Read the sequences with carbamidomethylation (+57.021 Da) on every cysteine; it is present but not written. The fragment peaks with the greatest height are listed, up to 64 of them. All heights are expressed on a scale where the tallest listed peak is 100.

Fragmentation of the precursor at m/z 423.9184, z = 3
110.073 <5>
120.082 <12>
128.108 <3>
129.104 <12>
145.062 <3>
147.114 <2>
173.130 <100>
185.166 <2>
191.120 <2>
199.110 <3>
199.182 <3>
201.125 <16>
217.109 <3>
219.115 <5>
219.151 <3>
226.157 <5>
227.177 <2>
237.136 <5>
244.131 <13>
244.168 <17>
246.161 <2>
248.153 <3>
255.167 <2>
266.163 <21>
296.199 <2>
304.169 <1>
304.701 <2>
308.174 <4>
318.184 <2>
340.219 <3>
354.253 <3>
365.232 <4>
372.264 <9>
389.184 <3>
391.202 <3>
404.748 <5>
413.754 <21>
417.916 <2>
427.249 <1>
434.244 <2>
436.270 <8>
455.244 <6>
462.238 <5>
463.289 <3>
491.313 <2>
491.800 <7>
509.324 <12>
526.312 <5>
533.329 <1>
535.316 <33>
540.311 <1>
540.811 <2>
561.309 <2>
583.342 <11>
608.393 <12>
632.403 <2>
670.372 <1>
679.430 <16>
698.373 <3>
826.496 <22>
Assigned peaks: 147.114 = y1, 244.168 = y2, 372.264 = y3, 509.324 = y4, 255.167 = y4++, 608.393 = y5, 304.701 = y5++, 679.430 = y6, 340.219 = y6++, 826.496 = y7, 413.754 = y7++, 463.289 = y8++, 491.800 = y9++, 535.316 = y10++, 201.125 = b2, 129.104 = y1-H2O, 226.157 = y2-H2O, 354.253 = y3-H2O, 491.313 = y4-H2O, 526.312 = y10-H2O++, 583.342 = y11-NH3++, 173.130 = a2, 417.916 = p-H2O+++, 145.062 = internal SG, 191.120 = internal FA-CO, 219.115 = internal FA, 237.136 = internal VH, 244.131 = internal SGV, 266.163 = internal HK, 304.169 = internal GVF, 308.174 = internal AVH, 318.184 = internal VFA, 365.232 = internal VHK, 391.202 = internal SGVF, 436.270 = internal AVHK, 455.244 = internal FAVH, 110.073 = Imm-H, 120.082 = Imm-F
Candidate peptides: {"SLSGVFAVHKPK": 0.99}
PTMs: none; Chemical formula: C59H96N16O15; Calculated mass: 1268.7241 Da; Precursor error: +7.3 ppm; Share of listed intensity explained: 88%; Bond coverage: 10 of 11; From protein: Pseudouridylate synthase TRUB1 (TRUB1, Q8WWH5); Taxon: Homo sapiens; Measured neutral mass: 1268.733 Da

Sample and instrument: The sample derives from Homo sapiens. The peptide ions were fragmented by HCD.